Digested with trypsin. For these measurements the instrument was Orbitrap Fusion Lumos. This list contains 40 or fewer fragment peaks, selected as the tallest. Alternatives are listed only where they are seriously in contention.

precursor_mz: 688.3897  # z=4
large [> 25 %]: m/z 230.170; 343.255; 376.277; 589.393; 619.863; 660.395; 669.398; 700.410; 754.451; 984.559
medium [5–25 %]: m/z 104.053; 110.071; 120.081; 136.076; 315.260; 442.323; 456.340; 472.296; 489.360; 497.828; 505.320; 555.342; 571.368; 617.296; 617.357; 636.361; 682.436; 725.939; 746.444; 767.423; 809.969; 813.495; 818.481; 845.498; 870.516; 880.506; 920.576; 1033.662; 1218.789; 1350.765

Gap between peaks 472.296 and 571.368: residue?
The separation is 99.072, consistent with valine (V) at residue mass 99.068.

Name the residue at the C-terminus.
K, that is, lysine.

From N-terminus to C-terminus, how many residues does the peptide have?
The peptide has 18 residues.

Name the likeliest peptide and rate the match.
(+229.16)-LEVELGNMQGLVEDFK(+229.16)NK(+229.16) - 99%

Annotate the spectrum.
{"104.053": "immonium M", "120.081": "immonium F", "230.170": "whole tag", "315.260": "a1", "343.255": "b1", "376.277": "y1", "472.296": "b2", "497.828": "y4^2", "555.342": "y5^2", "571.368": "b3", "619.863": "y6^2", "660.395": "y7-H2O^2", "669.398": "y7^2", "700.410": "b4", "725.939": "y8^2", "754.451": "y9^2", "809.969": "y10-NH3^2", "813.495": "b5", "818.481": "y10^2", "870.516": "b6", "984.559": "b7"}

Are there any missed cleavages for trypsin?
Missed after K16; count 1.

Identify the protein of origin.
Keratin, type II cytoskeletal 8 (KRT8, A0ABI8AMH6), residues 206 to 223.